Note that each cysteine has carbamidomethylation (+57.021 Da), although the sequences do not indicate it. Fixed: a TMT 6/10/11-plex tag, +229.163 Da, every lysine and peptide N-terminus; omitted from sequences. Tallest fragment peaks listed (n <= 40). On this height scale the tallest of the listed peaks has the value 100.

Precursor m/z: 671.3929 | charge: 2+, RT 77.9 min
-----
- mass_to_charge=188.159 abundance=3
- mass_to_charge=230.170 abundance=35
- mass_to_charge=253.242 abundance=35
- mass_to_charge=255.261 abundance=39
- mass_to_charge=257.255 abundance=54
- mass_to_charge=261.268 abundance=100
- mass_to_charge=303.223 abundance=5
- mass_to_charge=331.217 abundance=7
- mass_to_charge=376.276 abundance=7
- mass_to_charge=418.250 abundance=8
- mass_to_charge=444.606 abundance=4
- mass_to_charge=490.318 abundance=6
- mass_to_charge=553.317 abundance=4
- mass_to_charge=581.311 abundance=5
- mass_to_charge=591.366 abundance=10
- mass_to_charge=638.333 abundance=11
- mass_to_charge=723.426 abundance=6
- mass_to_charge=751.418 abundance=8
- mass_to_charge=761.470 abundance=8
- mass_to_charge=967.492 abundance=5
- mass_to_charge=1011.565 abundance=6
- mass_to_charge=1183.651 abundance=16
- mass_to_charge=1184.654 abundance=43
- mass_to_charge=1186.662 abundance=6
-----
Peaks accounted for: 376.28 is y1; 490.32 is y2; 591.37 is y3; 761.47 is y5; 1011.57 is y7; 331.22 is b1; 418.25 is b2; 581.31 is b3; 638.33 is b4; 751.42 is b5; 303.22 is a1; 553.32 is a3; 723.43 is a5; 230.17 is tag ion
Candidates, best first:
  TSYGITNK 99%
Modified residues: only the fixed ones | Theoretical neutral mass: 1340.7706 Da | Precursor mass error: +0.5 ppm | Intensity explained: 29% | Bond coverage: 7 of 7 | Neutral mass: 1340.771 Da

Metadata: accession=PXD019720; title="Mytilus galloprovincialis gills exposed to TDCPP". The sample originates from Mytilus galloprovincialis. The enzyme used for digestion was trypsin. Recorded on LTQ Orbitrap Elite.